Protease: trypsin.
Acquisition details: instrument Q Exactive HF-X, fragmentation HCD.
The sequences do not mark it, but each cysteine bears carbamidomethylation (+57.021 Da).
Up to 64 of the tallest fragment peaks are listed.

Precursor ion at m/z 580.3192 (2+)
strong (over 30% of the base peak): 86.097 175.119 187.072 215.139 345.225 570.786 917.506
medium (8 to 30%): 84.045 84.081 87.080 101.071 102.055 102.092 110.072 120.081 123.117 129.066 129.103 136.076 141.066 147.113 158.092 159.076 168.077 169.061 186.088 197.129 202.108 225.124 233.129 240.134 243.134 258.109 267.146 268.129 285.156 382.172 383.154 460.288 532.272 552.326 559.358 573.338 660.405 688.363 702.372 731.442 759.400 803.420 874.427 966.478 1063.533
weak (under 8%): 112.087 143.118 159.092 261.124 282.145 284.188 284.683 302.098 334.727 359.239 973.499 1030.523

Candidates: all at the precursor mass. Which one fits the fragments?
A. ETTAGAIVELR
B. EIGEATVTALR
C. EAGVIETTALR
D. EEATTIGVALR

Answer: B, EIGEATVTALR. How many b and y ions does each candidate match? 1 for A, 8 for B, 4 for C and 2 for D.

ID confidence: almost certain, 99%
Explained peaks: {"a2": 215.14, "imm L/I": 86.10, "y9": 917.51, "y1": 175.12, "y7": 731.44, "y6": 660.41, "a1": 102.06, "y5": 559.36, "y4": 460.29, "b2-18": 225.12, "imm E-18": 84.05, "b2": 243.13, "internal GEA": 258.11, "y1-17": 158.09, "y3": 359.24, "b3-18": 282.15, "imm R-17": 112.09}